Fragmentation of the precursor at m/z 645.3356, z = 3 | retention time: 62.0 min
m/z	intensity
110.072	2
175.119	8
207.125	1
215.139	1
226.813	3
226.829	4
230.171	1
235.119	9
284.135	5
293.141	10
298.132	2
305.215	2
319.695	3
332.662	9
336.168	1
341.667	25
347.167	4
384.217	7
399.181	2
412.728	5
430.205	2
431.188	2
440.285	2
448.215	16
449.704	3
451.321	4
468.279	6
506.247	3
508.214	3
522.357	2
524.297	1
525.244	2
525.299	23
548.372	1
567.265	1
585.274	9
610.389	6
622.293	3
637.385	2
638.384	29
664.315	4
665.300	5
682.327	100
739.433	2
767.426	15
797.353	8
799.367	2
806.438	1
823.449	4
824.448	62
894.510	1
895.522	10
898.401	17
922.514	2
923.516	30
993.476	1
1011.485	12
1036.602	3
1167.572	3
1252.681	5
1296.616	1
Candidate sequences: {"(tmtpro)-YGLEGVITDPHTGDR": "confident, 99%"}
Modified residues: a TMTpro tag on the N-terminus
Molecular formula: C78[13C]7H133N21[15N]2O28
Monoisotopic mass: 1932.9866 Da
Precursor mass error: -0.8 ppm
Share of listed intensity explained: 91%
Bonds covered: 13 of 14
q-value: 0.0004
Order taken from the database: G13-D14
Fragment assignments: 682.327: y6+, 824.448: b5+, 923.516: b6+, 638.384: b3+, 341.667: y6++, 525.299: b2+, 898.401: y8+, 448.215: y4+, 767.426: b4+, 1011.485: y9+, 895.522: a6+, 293.141: y5++, 235.119: PH internal, 585.274: y5+, 332.662: y6-H2O++, 797.353: y7+, 175.119: y1+, 468.279: b1+, 610.389: a3+, 284.135: y5-H2O++, 665.300: y6-NH3+, 1252.681: b9+, 664.315: y6-H2O+, 347.167: y3+, 449.704: y8++, 1036.602: b7+, 508.214: PHTGD internal, 1167.572: y11+, 506.247: y9++, 430.205: y4-H2O+, 399.181: y7++, 739.433: a4+, 431.188: y4-NH3+, 305.215: whole tag, 110.072: immonium H, 440.285: a1+, 806.438: b5-H2O+, 207.125: PH-CO internal, 215.139: IT internal, 336.168: PHT internal, 567.265: y5-H2O+, 1296.616: y12+, 993.476: y9-H2O+

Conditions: Peptides were produced with trypsin as the protease. The mass spectrometer used for acquisition was Orbitrap Fusion Lumos.